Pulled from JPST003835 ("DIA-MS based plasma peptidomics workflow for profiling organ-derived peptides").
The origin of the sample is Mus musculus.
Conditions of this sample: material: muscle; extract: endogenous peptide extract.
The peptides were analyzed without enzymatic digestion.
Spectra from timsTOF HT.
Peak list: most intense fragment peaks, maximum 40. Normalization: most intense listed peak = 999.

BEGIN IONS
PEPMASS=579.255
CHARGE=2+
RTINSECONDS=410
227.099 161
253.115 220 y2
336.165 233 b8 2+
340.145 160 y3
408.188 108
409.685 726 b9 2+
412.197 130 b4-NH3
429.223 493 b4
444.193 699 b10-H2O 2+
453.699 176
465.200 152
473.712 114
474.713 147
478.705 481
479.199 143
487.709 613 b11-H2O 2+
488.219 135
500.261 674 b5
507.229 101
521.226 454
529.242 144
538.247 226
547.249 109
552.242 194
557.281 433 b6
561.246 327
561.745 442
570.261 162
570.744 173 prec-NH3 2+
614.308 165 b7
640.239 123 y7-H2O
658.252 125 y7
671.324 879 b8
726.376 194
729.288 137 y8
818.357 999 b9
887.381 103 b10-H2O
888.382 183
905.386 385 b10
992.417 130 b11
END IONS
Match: RGSQAGGGM[Oxidation]SSF (99%)
Mods: oxidation on M9
Formula: C45H72N16O18S
Calculated monoisotopic mass: 1156.4931 Da
Matched intensity: 65%
Bonds covered: 8 of 11
Protein: Seminal vesicle secretory protein 5 (Svs5, P30933)
Residues: 101-112
Precursor neutral mass: 1156.495 Da